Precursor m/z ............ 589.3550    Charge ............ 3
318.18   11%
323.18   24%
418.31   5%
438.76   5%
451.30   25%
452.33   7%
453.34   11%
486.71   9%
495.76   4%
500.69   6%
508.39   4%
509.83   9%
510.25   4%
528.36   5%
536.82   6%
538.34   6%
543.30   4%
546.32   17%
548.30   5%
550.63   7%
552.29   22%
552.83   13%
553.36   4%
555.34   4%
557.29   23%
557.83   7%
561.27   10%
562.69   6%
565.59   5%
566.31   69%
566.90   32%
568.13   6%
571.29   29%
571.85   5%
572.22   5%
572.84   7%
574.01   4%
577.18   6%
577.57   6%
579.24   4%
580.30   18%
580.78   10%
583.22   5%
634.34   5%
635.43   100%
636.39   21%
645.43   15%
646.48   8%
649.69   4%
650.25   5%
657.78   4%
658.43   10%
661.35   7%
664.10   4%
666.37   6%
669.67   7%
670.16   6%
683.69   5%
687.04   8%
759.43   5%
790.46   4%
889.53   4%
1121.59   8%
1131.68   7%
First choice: LK[TMTpro]DEDLLPSK[TMTpro] (confidence 99%)
PTMs: a TMTpro tag on K2 and a TMTpro tag on K10 | Monoisotopic mass: 1765.0482 Da | Matched intensity: 46% | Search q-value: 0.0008 | Source protein: Leucine carboxyl methyltransferase 1 (LCMT1, Q9UIC8) | Taxon: Homo sapiens | Neutral mass: 1765.043 Da | Order not fixed by the main ion series: L1-K2
What each peak is: 318.18 (y3++) | 451.30 (y1+) | 452.33 (y1+ isotope) | 453.34 (b5++) | 509.83 (b6++) | 528.36 (b2-H2O+) | 538.34 (y2+) | 546.32 (b2+) | 557.29 (b7-H2O++) | 566.31 (b7++) | 635.43 (y3+) | 636.39 (y3+ isotope) | 658.43 (b9++) | 661.35 (b3+) | 790.46 (b4+) | 1131.68 (b7+)

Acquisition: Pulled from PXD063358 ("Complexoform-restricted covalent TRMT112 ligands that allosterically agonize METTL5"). Source organism: Homo sapiens. Sample conditions: strain: Ramos; material: cells; extract: streptavidin enrichment of probe-labelled proteins (protein-directed ABPP); method: TMT multiplex, MS3, Orbitrap; multiplexed conditions: DMSO or competitors FWG-1A, FWG-1B, FWG-2A, FWG-2B (50 µM, 3 h) followed by alkyne probes FWG-3A, FWG-3B, FWG-4A, FWG-4B (10 µM, 1 h); fraction: 06. The proteins were cleaved with trypsin. Fragmentation was done with CID. Low-resolution MS/MS; allow 0.5 m/z on fragment masses.